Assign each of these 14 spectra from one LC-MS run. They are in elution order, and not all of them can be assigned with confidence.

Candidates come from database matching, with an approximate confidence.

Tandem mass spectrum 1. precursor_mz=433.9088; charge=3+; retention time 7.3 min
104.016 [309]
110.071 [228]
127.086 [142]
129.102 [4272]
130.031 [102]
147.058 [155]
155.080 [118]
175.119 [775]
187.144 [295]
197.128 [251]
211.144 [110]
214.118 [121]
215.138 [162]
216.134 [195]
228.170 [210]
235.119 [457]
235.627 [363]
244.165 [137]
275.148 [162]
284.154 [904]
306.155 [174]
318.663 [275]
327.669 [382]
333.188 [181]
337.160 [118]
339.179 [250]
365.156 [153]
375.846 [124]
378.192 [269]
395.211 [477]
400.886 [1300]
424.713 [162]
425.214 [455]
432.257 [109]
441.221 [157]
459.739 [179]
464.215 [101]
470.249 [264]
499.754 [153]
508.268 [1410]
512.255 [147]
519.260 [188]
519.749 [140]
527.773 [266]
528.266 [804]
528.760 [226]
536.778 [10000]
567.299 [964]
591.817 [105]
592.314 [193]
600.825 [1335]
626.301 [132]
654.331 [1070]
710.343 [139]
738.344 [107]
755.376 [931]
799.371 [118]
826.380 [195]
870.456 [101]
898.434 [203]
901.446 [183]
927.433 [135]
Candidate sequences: {"VKGPGSGRESAVR": "near certain"}
Calculated monoisotopic mass: 1298.7055 Da; Order taken from the database: G5-E9, S10-V12
What each peak is:
y1	175.119
y4	432.257
y9 2+	459.739
y10 2+	508.268
y10 3+	339.179
y11 2+	536.778
y12 2+	600.825
y12 3+	400.886
b2	228.170
y9-NH3	901.446
y10-NH3 2+	499.754
y11-H2O 2+	527.773
y11-NH3 2+	528.266
y12-H2O 2+	591.817
y12-NH3 2+	592.314
b2-NH3	211.144
int GP-CO	127.086
int GP	155.080
Apparently also in the isolation window: ITSPHTGR, charge 2, m/z 434.73; its peaks: b2 215.138, y3 333.188, y4 470.249, y5 567.299, y6 654.331, y7 755.376

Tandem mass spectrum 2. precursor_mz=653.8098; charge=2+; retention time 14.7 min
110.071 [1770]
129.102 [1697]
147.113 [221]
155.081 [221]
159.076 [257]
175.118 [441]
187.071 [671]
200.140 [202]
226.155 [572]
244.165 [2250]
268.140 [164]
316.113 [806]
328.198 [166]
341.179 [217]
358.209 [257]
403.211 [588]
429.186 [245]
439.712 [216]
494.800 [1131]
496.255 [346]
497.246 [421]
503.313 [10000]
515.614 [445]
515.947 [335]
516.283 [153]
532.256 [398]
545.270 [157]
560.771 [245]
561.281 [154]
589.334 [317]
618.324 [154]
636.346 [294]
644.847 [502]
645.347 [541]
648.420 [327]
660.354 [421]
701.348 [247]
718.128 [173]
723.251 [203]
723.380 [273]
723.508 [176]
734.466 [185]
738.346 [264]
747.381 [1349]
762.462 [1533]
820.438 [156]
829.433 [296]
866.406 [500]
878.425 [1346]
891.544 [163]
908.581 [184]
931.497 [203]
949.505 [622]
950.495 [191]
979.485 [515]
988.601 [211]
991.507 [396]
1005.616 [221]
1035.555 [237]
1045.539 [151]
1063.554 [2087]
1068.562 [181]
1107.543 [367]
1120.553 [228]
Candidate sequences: {"GEELMSKEPMR": "near certain"}
Calculated monoisotopic mass: 1305.6057 Da; Order taken from the database: G1-E2, P9-M10
What each peak is:
y1	175.118
y3	403.211
y4	532.256
y5	660.354
y6	747.381
y7	878.425
y7 2+	439.712
y8	991.507
y8 2+	496.255
y9	1120.553
y9 2+	560.771
b2	187.071
b3	316.113
a2	159.076
Apparently also in the isolation window: EGDPPRLIANPK, charge 2, m/z 653.86; its peaks: y1 147.113, y2 244.165, y3 358.209, b9 949.505, y9 1005.616, b10 1063.554

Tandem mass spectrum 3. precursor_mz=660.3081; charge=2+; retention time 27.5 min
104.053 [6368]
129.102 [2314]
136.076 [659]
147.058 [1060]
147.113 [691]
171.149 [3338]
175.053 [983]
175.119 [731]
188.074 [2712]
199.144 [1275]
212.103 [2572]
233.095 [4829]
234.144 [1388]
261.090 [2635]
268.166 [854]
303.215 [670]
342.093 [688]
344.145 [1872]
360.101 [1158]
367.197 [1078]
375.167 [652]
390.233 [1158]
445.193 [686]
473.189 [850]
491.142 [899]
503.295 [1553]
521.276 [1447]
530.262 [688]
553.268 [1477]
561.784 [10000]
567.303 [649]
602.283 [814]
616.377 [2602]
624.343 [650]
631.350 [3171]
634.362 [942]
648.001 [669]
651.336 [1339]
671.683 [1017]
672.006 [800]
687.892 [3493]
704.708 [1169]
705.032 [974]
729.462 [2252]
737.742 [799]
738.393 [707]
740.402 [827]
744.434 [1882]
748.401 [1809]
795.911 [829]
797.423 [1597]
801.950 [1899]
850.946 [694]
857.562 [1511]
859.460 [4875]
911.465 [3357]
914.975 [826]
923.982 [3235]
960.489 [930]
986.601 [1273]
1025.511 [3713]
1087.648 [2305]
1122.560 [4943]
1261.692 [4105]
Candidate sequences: {"ACANYGPLYGKY": "very likely"}
Calculated monoisotopic mass: 1318.6016 Da; Order taken from the database: A1-C2, A3-N4, P7-L8, G10-Y12
What each peak is:
y3	367.197
y4	530.262
y6	740.402
y7	797.423
y8	960.489
b2	175.053
a2	147.058
immonium Y	136.076
Apparently also in the isolation window: VVPNYNLMGVSK, charge 2, m/z 660.85; its peaks: y1 147.113, b2 199.144, y2 234.144, y4 390.233, y5 521.276, y6 634.362, y7 748.401, y8 911.465, y9 1025.511, y10 1122.560

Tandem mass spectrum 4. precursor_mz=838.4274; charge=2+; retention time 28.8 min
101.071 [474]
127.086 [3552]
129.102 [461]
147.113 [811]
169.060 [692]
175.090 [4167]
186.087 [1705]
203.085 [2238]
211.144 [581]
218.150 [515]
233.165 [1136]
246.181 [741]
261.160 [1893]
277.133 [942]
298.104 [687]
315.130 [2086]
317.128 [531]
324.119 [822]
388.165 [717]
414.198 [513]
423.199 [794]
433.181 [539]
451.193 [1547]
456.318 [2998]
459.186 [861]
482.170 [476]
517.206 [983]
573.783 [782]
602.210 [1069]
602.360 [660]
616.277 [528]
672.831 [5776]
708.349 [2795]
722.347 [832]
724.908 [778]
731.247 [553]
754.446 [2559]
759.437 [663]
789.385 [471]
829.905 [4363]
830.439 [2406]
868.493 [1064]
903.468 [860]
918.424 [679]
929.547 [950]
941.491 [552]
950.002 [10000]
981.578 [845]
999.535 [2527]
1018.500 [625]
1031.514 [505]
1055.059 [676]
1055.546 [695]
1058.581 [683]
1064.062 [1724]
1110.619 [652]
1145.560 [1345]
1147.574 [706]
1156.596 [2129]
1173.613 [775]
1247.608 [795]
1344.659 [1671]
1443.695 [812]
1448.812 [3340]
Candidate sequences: {"LFAPTGADWDKAVER": "near certain"}
Calculated monoisotopic mass: 1674.8366 Da; Order taken from the database: L1-F2, G6-A7, W9-D10, K11-R15
What each peak is:
y5	602.360
y7	903.468
y8	1018.500
y10 2+	573.783
y11	1247.608
y12	1344.659
y12 2+	672.831
y13 2+	708.349
b2	261.160
a2	233.165
parent-NH3 2+	829.905
Apparently also in the isolation window: AMGQEVPESHPQLELNPSNPLVK, charge 3, m/z 838.76; its peaks: y1 147.113, b2 203.085, y2 246.181, b4 388.165, y4 456.318, b5 517.206, b6 616.277, y7 754.446, y8 868.493, y9 981.578, y10 1110.619, y13 1448.812

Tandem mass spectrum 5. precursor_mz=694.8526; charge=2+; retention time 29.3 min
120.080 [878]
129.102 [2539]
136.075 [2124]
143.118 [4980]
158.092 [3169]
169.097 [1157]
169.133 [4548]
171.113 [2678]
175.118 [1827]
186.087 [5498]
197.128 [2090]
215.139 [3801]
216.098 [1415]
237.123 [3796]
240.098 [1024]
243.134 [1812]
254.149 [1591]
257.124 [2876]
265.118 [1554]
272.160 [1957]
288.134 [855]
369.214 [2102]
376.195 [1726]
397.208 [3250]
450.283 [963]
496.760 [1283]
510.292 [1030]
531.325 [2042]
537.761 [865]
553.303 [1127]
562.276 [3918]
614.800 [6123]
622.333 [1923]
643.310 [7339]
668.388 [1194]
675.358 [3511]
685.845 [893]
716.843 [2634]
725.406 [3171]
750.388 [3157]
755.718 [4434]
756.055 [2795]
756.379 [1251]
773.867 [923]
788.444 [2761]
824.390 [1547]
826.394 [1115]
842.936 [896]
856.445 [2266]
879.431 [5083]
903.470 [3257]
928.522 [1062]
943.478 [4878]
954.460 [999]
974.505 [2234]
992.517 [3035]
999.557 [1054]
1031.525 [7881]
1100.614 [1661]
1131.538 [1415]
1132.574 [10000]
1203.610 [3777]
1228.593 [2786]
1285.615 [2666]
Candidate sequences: {"NAATGADILWNSR": "toss-up", "NAATGADLLWNSR": "toss-up"}
Mass alone cannot separate the I and L versions.
What each peak is for the first candidate:
y1	175.118
y3	376.195
y4	562.276
y5	675.358
y6	788.444
y7	903.470
y8	974.505
y9	1031.525
y10	1132.574
y11	1203.610
b2	186.087
b3	257.124
b3-NH3	240.098
a2	158.092
parent-H2O 2+	685.845
Apparently also in the isolation window: GITYTNFGPGMSMGHSVVAR, charge 3, m/z 694.67; its peaks: b2 171.113, b3 272.160, y5 531.325, y6 668.388, y7 725.406, y8 856.445, y9 943.478, y11 1131.538, y12 1228.593, y13 1285.615

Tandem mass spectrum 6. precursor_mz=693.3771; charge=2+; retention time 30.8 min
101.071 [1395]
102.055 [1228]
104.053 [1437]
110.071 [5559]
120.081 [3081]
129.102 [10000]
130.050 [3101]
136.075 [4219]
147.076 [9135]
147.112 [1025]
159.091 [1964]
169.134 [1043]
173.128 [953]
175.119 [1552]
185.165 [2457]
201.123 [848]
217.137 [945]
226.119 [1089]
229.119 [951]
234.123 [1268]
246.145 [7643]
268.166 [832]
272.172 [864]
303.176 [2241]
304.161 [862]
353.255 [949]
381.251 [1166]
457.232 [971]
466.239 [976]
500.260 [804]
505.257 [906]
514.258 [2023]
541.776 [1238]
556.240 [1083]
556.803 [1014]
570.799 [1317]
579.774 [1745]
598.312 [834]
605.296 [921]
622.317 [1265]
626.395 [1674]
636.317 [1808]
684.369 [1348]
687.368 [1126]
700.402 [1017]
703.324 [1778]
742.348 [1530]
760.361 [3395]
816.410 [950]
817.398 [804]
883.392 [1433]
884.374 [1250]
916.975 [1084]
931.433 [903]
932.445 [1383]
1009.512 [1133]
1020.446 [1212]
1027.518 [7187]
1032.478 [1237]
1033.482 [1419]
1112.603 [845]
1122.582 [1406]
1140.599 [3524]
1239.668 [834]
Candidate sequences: {"GDWKTTAPLGIVQ": "very likely"}
Calculated monoisotopic mass: 1384.7351 Da; Order taken from the database: G1-A7, P8-G10
What each peak is:
y1	147.076
y2	246.145
y6	626.395
b7	760.361
b10	1027.518
b10 2+	514.258
b11	1140.599
b11 2+	570.799
b12	1239.668
y1-NH3	130.050
y2-NH3	229.119
b7-H2O	742.348
b10-H2O	1009.512
b10-H2O 2+	505.257
b11-H2O	1122.582
a11	1112.603
parent-H2O 2+	684.369
int PLG	268.166
int PLGI	381.251
immonium Q	101.071
immonium W	159.091

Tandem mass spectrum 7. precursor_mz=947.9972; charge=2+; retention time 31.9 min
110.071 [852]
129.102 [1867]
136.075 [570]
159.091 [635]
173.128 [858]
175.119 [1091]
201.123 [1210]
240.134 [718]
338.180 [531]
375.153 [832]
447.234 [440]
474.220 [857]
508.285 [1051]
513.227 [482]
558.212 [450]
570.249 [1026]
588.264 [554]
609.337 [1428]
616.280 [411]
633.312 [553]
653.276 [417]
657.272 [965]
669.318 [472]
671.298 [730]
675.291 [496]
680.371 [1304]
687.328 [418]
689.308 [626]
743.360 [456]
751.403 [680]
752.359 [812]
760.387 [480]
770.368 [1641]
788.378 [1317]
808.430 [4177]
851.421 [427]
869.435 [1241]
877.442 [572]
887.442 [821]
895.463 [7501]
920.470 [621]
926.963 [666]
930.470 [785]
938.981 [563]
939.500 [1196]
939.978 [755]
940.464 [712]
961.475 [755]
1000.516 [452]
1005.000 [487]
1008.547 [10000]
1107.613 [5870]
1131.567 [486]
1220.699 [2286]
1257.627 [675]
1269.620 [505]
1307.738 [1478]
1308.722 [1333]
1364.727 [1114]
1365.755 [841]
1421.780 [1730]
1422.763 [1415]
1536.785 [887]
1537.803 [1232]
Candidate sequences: {"VTGTDGGSLVLSGAATGLYR": "near certain"}
Calculated monoisotopic mass: 1893.9796 Da; Order taken from the database: V1-T2, G3-T4, G17-L18
What each peak is:
y1	175.119
y2	338.180
y4	508.285
y5	609.337
y6	680.371
y7	751.403
y8	808.430
y9	895.463
y10	1008.547
y11	1107.613
y12	1220.699
y13	1307.738
y14	1364.727
y15	1421.780
y16	1536.785
b2	201.123
b5	474.220
b7	588.264
b8	675.291
b9	788.378
b10	887.442
b11	1000.516
y9-H2O	877.442
y16-NH3 2+	760.387
b3-H2O	240.134
b6-H2O	513.227
b7-H2O	570.249
b8-H2O	657.272
b9-H2O	770.368
b10-H2O	869.435
a2	173.128
parent-H2O 2+	938.981
parent-NH3 2+	939.500
int TGTD	375.153
immonium Y	136.075

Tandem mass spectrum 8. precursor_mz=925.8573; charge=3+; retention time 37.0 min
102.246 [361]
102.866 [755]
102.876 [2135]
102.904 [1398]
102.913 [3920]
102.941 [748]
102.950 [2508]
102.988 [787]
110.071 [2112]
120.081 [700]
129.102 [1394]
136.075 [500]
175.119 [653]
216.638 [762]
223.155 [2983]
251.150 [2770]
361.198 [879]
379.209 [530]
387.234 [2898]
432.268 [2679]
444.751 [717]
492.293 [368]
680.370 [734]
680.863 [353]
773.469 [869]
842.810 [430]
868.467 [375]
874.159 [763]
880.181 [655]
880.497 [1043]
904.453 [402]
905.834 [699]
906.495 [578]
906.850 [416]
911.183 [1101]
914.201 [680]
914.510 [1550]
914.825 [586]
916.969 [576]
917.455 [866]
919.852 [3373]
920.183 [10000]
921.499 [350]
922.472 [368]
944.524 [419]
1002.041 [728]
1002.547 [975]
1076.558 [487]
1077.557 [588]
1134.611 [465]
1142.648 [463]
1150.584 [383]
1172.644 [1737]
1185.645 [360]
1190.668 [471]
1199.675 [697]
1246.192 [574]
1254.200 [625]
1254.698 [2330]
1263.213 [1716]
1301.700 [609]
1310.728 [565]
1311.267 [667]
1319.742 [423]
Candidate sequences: {"HIQLTLSRPKLEQLTEDLLDRTR": "very likely"}
Calculated monoisotopic mass: 2774.5403 Da; Order taken from the database: T5-E12, Q13-E16, L18-D20, R21-T22
What each peak is:
y1	175.119
y3	432.268
y3 2+	216.638
y6	773.469
y6 2+	387.234
y7 2+	444.751
y11 2+	680.370
y19 2+	1142.648
y21 2+	1263.213
y22 2+	1319.742
b2	251.150
b3	379.209
b4	492.293
b16 2+	944.524
b17 2+	1002.041
b20 2+	1172.644
y20-NH3 2+	1190.668
y21-H2O 2+	1254.200
y21-NH3 2+	1254.698
y22-H2O 2+	1310.728
b3-H2O	361.198
a2	223.155
parent-H2O 3+	919.852
parent-NH3 3+	920.183
immonium H	110.071
b17 2+ isotope	1002.547

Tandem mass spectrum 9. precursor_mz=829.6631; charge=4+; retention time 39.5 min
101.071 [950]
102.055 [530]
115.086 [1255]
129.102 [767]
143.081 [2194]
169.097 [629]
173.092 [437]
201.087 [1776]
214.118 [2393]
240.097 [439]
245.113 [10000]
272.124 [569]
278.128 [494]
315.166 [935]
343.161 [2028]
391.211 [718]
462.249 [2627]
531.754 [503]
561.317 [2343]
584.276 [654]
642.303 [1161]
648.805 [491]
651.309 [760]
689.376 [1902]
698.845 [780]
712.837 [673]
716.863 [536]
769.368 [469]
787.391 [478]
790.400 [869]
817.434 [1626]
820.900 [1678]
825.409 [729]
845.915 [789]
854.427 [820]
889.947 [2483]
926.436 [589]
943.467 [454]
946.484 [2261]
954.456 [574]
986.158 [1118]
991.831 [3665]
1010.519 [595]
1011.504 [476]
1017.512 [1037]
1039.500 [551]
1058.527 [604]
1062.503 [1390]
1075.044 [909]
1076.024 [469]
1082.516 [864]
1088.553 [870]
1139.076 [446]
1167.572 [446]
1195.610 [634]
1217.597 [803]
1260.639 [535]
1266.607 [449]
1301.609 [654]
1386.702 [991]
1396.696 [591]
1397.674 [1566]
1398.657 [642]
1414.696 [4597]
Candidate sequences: {"AAAEPDNKELQEQLAQFSKEAAEQQVALCR": "near certain"}
Calculated monoisotopic mass: 3314.6201 Da; Order taken from the database: P5-E9, S18-K19, C29-R30
What each peak is:
y2	278.128
y3	391.211
y4	462.249
y5	561.317
y6	689.376
y7	817.434
y8	946.484
y9	1017.512
y10	1088.553
y11	1217.597
y13 2+	716.863
y14 2+	790.400
y15 2+	854.427
y16 2+	889.947
y18 2+	1010.519
y19 2+	1075.044
y20 2+	1139.076
y21 2+	1195.610
y26 3+	991.831
y28 3+	1058.527
b2	143.081
b3	214.118
b4	343.161
b10	1039.500
b11	1167.572
b12 2+	648.805
b13 2+	712.837
y13-H2O	1414.696
y15-NH3 2+	845.915
a2	115.086
a4	315.166
a10	1011.504
parent-NH3 4+	825.409
int AE-CO	173.092
int AE	201.087
int AAE	272.124
immonium Q	101.071
immonium E	102.055

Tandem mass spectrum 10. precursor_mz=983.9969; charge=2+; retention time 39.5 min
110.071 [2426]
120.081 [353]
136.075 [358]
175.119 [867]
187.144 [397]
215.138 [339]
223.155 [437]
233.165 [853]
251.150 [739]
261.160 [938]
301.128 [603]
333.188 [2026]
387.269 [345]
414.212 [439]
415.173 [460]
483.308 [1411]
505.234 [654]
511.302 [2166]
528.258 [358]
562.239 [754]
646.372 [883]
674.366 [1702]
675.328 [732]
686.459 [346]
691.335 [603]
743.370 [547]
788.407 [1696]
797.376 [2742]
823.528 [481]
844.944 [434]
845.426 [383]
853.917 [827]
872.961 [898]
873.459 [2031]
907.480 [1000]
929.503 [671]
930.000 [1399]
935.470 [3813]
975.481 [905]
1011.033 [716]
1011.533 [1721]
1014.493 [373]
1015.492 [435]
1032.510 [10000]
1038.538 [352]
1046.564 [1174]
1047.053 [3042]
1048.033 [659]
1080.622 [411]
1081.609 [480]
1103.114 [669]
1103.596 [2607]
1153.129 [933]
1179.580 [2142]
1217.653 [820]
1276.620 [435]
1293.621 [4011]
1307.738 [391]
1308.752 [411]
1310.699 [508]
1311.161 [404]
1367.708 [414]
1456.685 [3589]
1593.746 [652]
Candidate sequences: {"FILHYNFPPFSVGDTGR": "near certain"}
Calculated monoisotopic mass: 1965.9737 Da; Order taken from the database: F1-I2, P8-F10, S11-V12, G13-D14, T15-G16
What each peak is:
y1	175.119
y3	333.188
y5	505.234
y7	691.335
y11	1179.580
y12	1293.621
y13	1456.685
y14	1593.746
y14 2+	797.376
y15 2+	853.917
b2	261.160
b4	511.302
b5	674.366
b6	788.407
b7	935.470
y10-H2O	1014.493
a2	233.165
a4	483.308
a5	646.372
a7	907.480
parent-NH3 2+	975.481
int LH-CO	223.155
int LH	251.150
int HY	301.128
int LHY	414.212
int HYN	415.173
int LHYN	528.258
int HYNF	562.239
immonium H	110.071
immonium F	120.081
immonium Y	136.075
y10-H2O isotope	1015.492
Apparently also in the isolation window: LTNGEEVIAYIGGEGHNLQEHSIVLVR, charge 3, m/z 983.18; its peaks: b2 215.138, y3 387.269, y6 686.459, y9 1080.622, y11 1307.738

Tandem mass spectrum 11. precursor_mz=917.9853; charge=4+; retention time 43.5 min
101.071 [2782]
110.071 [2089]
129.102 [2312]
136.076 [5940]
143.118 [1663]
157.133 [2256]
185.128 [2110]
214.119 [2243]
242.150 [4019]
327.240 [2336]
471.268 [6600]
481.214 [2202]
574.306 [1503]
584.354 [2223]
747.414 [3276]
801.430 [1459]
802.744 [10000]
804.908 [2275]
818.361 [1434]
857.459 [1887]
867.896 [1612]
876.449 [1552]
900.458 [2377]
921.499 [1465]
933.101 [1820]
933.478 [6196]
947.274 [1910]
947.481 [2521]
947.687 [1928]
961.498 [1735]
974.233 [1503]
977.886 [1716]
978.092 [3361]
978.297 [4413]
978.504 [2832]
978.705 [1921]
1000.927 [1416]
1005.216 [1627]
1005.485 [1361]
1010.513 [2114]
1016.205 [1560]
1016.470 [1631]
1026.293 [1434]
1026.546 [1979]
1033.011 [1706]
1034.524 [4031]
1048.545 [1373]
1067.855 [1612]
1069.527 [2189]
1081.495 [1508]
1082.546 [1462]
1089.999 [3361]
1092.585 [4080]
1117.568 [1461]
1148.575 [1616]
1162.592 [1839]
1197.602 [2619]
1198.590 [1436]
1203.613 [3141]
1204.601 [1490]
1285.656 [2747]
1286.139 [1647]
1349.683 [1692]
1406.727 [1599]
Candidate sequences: {"IAGIGDLFAIEGEFVTGKEIPSGHINTTYKATYR": "toss-up"}
What each peak is:
y6	801.430
y9	1117.568
y14 2+	804.908
y24 2+	1349.683
y26 3+	961.498
y27 3+	1010.513
b2	185.128
b3	242.150
y12-H2O	1406.727
a2	157.133
immonium H	110.071
immonium Y	136.076

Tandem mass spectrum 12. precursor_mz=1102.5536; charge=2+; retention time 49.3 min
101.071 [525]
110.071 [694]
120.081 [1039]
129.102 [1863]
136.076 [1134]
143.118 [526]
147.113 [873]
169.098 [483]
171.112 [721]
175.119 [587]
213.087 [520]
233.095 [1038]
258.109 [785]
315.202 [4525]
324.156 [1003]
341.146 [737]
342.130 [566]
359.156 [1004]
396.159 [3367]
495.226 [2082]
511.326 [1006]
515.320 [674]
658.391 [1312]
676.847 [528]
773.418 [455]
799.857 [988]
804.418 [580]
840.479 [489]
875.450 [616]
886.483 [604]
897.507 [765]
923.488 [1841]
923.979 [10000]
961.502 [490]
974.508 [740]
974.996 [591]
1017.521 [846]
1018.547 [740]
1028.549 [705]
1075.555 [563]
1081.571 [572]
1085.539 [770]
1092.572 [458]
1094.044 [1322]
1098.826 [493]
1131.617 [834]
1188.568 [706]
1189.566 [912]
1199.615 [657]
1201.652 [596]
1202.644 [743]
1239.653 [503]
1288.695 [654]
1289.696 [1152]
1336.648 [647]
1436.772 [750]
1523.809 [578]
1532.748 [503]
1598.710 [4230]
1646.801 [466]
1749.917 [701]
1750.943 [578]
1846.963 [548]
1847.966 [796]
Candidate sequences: {"QETPPESFSALMLDFPVPAK": "very likely"}
Calculated monoisotopic mass: 2203.0871 Da; Order taken from the database: Q1-E2, P4-F8, S9-L13, P16-V17, P18-A19
What each peak is:
y1	147.113
y3	315.202
y5	511.326
y6	658.391
y7	773.418
y12	1288.695
b2	258.109
b3	359.156
y1-H2O	129.102
b3-H2O	341.146
b3-NH3	342.130
a1	101.071
parent-NH3 2+	1094.044
int PPE	324.156
immonium F	120.081

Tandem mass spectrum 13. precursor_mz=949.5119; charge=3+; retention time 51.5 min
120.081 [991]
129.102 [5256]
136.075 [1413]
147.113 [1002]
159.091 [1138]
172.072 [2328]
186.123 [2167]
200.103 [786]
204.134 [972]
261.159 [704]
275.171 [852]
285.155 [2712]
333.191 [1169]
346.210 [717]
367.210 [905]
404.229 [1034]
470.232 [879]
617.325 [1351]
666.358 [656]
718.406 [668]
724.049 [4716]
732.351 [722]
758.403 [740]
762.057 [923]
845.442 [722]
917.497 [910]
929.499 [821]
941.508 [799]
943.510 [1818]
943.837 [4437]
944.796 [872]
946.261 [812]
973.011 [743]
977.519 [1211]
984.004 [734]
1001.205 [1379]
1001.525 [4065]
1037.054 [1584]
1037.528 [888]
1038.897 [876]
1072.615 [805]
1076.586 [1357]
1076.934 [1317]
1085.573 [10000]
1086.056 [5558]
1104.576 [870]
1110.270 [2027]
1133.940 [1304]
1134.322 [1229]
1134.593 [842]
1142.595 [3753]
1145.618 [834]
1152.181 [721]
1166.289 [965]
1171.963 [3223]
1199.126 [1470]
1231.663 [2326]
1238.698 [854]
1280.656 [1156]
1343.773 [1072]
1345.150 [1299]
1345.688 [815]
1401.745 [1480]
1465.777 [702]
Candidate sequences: {"QAGKPTVAILDNAYMKDLLTDALAWK": "very likely"}
Calculated monoisotopic mass: 2845.5048 Da; Order taken from the database: Q1-A2, G3-K4, P5-K16, D17-L23
What each peak is:
y1	147.113
y2	333.191
y3	404.229
y10	1145.618
y22 2+	1231.663
b2	200.103
y1-H2O	129.102
b4-H2O	367.210
parent-H2O 3+	943.510
parent-NH3 3+	943.837
immonium Y	136.075
immonium W	159.091
Apparently also in the isolation window: NGLNATLLAKLEYLNPAGSVKDRIAQAMIDAAEAAGK, charge 4, m/z 950.27; its peaks: b2 172.072, y2 204.134, y3 275.171, b3 285.155, y4 346.210, y7 617.325, y8 732.351, y9 845.442

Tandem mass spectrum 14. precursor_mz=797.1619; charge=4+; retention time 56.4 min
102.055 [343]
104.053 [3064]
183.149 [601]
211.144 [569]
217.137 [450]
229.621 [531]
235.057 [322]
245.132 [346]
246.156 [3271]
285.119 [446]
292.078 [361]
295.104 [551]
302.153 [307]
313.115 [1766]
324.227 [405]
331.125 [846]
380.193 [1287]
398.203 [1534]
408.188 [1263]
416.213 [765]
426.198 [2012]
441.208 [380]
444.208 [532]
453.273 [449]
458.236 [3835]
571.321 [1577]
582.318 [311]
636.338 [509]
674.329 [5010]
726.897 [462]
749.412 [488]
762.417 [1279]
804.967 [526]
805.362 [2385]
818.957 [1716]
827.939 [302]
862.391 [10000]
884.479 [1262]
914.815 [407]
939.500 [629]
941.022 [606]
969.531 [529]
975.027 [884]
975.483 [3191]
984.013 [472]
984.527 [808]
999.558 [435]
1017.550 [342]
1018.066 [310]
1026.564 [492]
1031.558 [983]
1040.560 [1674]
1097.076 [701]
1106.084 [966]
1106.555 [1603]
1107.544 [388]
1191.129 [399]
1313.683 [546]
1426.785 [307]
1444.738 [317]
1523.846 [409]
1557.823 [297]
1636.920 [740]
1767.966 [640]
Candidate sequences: {"EGGSIPIIEEMKRVLGADALMLGMCLPDAR": "very likely"}
Calculated monoisotopic mass: 3184.6117 Da; Order taken from the database: E1-S4, P6-A19, P27-D28, A29-R30
What each peak is:
y2	246.156
y4	458.236
y4 2+	229.621
y5	571.321
y6	674.329
y7	805.362
y8	862.391
y9	975.483
y25 3+	914.815
b4	331.125
b5	444.208
b19 2+	984.013
b20 2+	1040.560
b21 2+	1106.084
b23 2+	1191.129
y4-NH3	441.208
b4-H2O	313.115
b5-H2O	426.198
b7-H2O	636.338
b8-H2O	749.412
b18-H2O 2+	939.500
b20-H2O 2+	1031.558
b21-H2O 2+	1097.076
a1	102.055
a5	416.213
int IP-CO	183.149
int IP	211.144
int LM-CO	217.137
int MC	235.057
int LM	245.132
int GMC	292.078
int MLG	302.153
int IPI	324.227
int PIIE	453.273
immonium M	104.053

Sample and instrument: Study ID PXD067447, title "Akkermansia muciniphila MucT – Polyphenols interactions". Taxonomy: Akkermansia muciniphila ATCC BAA-835. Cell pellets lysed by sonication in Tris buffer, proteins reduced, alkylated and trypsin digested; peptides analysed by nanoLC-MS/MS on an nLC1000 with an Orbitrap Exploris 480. The sample: strain: MucT (ATCC BAA-835); material: cells; medium: basal medium; treatment: vehicle control; time: 21 h. Digestion enzyme: trypsin. The spectra come from Orbitrap Exploris 480, and fragmentation was by HCD.